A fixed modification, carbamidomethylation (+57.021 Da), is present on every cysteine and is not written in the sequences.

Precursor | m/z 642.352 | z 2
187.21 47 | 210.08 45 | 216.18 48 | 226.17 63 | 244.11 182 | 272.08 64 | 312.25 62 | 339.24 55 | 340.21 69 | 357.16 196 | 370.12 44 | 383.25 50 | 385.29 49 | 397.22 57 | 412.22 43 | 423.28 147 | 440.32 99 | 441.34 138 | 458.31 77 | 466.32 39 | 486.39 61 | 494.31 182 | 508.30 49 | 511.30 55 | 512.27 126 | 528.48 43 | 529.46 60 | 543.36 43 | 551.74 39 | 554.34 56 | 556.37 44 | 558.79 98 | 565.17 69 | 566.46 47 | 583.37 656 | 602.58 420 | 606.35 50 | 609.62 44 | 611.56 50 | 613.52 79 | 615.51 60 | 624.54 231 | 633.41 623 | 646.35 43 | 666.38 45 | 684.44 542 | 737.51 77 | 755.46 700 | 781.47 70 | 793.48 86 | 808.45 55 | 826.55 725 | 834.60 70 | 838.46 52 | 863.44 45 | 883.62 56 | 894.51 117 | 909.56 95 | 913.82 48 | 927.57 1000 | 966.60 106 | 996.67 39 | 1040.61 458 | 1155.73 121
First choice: QDLTAATPTLPR
Estimated confidence: secure, 99%
Calculated monoisotopic mass: 1282.6881 Da
Bonds covered: 10 of 11
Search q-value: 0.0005
Measured neutral mass: 1282.689 Da
Stretches of unproven order: P11-R12
Peak annotations: 927.57: y9+, 826.55: y8+, 755.46: y7+, 583.37: y5+, 633.41: precursor-H2O++, 684.44: y6+, 1040.61: y10+, 357.16: b3+, 244.11: b2+, 441.34: b4-NH3+, 512.27: b5-NH3+, 1155.73: y11+, 440.32: b4-H2O+, 909.56: y9-H2O+, 458.31: b4+, 737.51: y7-H2O+, 781.47: b8-NH3+, 340.21: b3-NH3+, 272.08: y2+, 226.17: b2-H2O+, 486.39: y4+, 808.45: y8-H2O+, 511.30: b5-H2O+, 339.24: b3-H2O+, 385.29: y3+, 216.18: a2+, 666.38: y6-H2O+

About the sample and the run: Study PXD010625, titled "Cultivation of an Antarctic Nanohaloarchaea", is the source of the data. Experimental condition: run type: fraction series; organism: Candidatus Nanohaloarchaeum antarcticus with Halorubrum lacusprofundi (enrichment co-culture); material: cells (whole cell protein extract); extract: SDS-PAGE gel slice, in-gel trypsin digest; fraction: gel slice 175-315 kDa. enzyme=trypsin. Instrument = Orbitrap Fusion Lumos. Expect fragment mass errors of up to 0.5 m/z.